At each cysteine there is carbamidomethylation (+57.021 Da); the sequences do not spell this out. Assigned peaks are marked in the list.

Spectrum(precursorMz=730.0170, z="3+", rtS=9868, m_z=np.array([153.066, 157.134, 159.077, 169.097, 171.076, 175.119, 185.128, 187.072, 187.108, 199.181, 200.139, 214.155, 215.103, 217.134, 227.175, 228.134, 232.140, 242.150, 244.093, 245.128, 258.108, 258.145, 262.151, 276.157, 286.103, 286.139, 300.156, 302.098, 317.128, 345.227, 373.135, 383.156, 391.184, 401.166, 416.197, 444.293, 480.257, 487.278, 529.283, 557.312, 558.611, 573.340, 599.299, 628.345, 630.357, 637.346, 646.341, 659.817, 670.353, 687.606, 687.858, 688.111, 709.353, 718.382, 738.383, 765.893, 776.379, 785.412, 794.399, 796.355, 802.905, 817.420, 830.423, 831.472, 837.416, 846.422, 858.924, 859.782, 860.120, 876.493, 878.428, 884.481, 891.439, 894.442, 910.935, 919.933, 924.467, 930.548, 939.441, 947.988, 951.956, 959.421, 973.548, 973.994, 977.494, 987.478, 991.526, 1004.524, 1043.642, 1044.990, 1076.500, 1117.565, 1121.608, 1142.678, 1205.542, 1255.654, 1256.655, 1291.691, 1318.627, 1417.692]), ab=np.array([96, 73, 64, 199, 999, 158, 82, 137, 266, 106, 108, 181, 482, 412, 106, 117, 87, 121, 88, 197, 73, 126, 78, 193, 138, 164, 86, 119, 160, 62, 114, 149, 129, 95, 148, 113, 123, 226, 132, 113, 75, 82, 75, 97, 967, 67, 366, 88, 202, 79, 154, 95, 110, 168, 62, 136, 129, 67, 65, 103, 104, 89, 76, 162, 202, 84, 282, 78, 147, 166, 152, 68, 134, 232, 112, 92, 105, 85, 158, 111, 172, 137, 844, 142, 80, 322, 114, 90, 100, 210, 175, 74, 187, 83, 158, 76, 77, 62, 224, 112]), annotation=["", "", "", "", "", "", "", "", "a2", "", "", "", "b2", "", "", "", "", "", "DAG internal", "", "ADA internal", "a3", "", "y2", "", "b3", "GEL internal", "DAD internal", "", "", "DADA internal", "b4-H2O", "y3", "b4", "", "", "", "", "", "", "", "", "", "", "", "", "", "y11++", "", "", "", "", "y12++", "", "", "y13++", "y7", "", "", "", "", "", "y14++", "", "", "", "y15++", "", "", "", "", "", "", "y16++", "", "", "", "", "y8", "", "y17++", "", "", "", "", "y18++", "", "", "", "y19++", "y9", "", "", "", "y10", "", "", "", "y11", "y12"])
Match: VDADAGELVLEHYGNTIDEK, secure, 99%
Elemental formula: C94H146N24O36
Theoretical neutral mass: 2187.0332 Da
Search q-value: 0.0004
Measured neutral mass: 2187.029 Da

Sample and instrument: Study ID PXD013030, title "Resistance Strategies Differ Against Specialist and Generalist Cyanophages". The sample: organism: Synechococcus; treatment: cyanophage infection. The digestion used trypsin. Fragmentation by HCD; spectra measured on Q Exactive.